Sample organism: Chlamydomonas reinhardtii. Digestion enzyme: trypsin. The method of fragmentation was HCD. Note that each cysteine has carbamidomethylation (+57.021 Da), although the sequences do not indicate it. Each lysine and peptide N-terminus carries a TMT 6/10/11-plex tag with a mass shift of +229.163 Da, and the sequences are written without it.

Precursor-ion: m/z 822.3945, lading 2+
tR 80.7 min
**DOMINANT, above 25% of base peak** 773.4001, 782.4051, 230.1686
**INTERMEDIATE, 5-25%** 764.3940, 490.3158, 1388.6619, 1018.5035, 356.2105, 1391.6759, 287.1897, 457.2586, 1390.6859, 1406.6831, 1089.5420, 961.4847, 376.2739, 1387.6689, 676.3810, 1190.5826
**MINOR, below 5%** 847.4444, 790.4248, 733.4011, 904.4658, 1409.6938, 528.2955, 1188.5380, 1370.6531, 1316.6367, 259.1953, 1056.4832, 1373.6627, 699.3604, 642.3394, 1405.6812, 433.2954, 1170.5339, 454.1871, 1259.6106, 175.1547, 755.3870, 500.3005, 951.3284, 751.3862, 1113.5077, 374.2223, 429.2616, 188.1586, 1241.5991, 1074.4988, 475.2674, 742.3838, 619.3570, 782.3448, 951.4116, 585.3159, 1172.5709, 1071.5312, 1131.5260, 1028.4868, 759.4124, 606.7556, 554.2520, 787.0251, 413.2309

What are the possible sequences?
GS[+79.9663]TAGGGGGGGEGGK
Reliability: 85%
Also possible: GST[+79.9663]AGGGGGGGEGGK, probability 15%
The peaks do not settle the modification site.

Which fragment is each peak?
tag ion at 230.1686; a1 at 259.1953; b1 at 287.1897; b2-H3PO4 at 356.2105; y1 at 376.2739; y2 at 433.2954; b2 at 454.1871; b3-H3PO4 at 457.2586; y3 at 490.3158; b4-H3PO4 at 528.2955; b5-H3PO4 at 585.3159; y4 at 619.3570; b6-H3PO4 at 642.3394; y5 at 676.3810; b7-H3PO4 at 699.3604; y6 at 733.4011; p-H3PO4++ at 773.4001; y7 at 790.4248; y8 at 847.4444; y9 at 904.4658; y10 at 961.4847; y11 at 1018.5035; b12-H3PO4 at 1056.4832; y12-H2O at 1071.5312; y12 at 1089.5420; b13-H3PO4 at 1113.5077; b14-H3PO4 at 1170.5339; y13-H2O at 1172.5709; y13 at 1190.5826; y14-H3PO4 at 1259.6106

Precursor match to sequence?
The m/z should be 822.3932 in theory, so the error is +1.6 ppm.